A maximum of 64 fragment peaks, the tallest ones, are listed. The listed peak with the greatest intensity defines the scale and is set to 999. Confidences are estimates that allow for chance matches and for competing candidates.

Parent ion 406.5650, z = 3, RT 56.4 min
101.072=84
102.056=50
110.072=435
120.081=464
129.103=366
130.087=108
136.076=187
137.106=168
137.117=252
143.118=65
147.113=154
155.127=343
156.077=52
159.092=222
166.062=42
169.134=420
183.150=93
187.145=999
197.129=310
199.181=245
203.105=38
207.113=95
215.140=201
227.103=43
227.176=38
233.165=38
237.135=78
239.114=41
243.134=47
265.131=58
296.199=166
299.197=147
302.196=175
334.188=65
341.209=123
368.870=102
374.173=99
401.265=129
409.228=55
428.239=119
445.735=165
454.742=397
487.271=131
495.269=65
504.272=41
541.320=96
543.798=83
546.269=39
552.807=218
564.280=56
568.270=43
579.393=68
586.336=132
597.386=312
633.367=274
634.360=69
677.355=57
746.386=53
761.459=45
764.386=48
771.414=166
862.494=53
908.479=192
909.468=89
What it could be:
  LPVHTEISWK(+8.01) (confident, 99%)
Mods: a heavy SILAC label on K10 | Formula: C51[13C]6H88N12[15N]2O15 | Calculated monoisotopic mass: 1216.6696 Da | Protein match: Gem-associated protein 5 (GEMIN5, Q8TEQ6) | Location: 536-545 | Protein's organism: Homo sapiens | Observed mass: 1216.673 Da
Peak annotations:
155.13 y1
341.21 y2
428.24 y3
541.32 y4
771.41 y6
908.48 y7
454.74 y7 2+
504.27 y8 2+
552.81 y9 2+
368.87 y9 3+
677.36 b6
137.12 y1-H2O
445.74 y7-H2O 2+
495.27 y8-H2O 2+
543.80 y9-H2O 2+
183.15 a2
334.19 PVH internal
564.28 PVHTE internal
102.06 imm(E)
110.07 imm(H)
159.09 imm(W)

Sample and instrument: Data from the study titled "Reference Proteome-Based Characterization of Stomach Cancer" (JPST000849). Sample source (organism): Homo sapiens. Protein cleavage by trypsin. MS2 spectra: HCD, acquired on Q Exactive.